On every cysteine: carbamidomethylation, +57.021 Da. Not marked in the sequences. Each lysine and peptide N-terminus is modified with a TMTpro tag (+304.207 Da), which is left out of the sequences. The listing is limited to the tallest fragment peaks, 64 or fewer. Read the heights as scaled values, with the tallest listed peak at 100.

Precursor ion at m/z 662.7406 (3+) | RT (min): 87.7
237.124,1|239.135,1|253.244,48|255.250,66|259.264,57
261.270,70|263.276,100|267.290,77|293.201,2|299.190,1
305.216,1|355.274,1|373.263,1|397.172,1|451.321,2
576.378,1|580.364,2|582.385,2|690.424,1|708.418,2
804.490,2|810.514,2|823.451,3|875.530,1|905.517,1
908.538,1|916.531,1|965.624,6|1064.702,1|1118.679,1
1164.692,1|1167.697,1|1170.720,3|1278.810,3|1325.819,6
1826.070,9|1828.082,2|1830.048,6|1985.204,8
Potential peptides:
* KLDVVDQEK (prob. 90%)
Mods: only the fixed ones
Molecular formula: C70[13C]21H155N15[15N]6O26
Monoisotopic mass: 1985.1979 Da
Cleavages seen: 6 of 8
Order taken from the database: K1-D3
Peak identities: 965.62 = b3, 1278.81 = b6, 823.45 = y4, 451.32 = y1, 582.39 = b5++, 580.36 = y2, 708.42 = y3, 690.42 = y3-H2O, 1064.70 = b4, 305.22 = intact tag

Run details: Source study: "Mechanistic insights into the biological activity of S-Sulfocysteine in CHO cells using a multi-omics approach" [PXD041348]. Taxon: Cricetulus griseus. Conditions of this sample: run type: fraction series; strain: CHO-K1 GS; material: cells; extract: tryptic peptides, high pH reversed-phase fraction; fraction: fraction 3. Digestion of the proteins employed trypsin. These spectra were measured on timsTOF Pro.